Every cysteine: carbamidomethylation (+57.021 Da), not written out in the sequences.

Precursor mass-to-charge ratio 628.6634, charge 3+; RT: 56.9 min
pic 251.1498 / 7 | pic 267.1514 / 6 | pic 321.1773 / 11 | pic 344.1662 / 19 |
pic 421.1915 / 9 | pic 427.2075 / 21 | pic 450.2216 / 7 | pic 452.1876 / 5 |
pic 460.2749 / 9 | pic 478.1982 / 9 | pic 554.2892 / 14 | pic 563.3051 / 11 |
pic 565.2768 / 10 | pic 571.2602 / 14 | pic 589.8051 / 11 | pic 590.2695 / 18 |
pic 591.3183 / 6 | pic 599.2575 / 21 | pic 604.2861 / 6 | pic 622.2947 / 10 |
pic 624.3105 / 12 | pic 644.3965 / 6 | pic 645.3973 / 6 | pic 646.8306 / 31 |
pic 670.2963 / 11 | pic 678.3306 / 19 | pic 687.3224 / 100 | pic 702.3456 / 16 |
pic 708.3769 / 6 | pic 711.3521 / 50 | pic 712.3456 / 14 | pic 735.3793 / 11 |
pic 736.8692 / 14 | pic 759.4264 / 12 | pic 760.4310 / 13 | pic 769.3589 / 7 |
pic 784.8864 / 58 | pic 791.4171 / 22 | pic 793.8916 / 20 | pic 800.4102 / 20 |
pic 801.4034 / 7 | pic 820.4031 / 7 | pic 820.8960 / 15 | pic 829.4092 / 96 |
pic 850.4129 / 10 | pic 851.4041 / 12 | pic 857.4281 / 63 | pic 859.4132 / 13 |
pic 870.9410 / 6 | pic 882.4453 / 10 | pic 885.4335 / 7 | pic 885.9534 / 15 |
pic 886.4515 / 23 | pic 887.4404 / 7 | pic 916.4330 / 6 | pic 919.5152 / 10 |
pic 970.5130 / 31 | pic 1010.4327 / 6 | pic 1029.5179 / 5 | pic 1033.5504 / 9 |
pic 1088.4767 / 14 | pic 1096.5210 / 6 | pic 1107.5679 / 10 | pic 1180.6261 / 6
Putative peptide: LIANYEFNKLDLESSK
Certainty: 65%
Competing matches: LIANYEFNKLDIESSK - 35%
Leucine and isoleucine cannot be told apart here.
Peak annotations under the best match: 829.4092 y14^2; 784.8864 y13-H2O^2; 646.8306 y11-NH3^2; 886.4515 y15^2 M+1; 791.4171 y7; 793.8916 y13^2; 678.3306 y6; 885.9534 y15^2; 820.8960 y14-NH3^2; 736.8692 y12^2; 563.3051 y5; 321.1773 y3; 919.5152 y8; 1033.5504 y9; 478.1982 int(ANYE); 450.2216 y4; 820.4031 y14-H2O^2; 1180.6261 y10

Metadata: The origin of the sample is Adineta vaga. Sample details: material: whole animal soluble protein extract. Proteins were proteolysed with trypsin. Measurements were performed with timsTOF Pro as the instrument.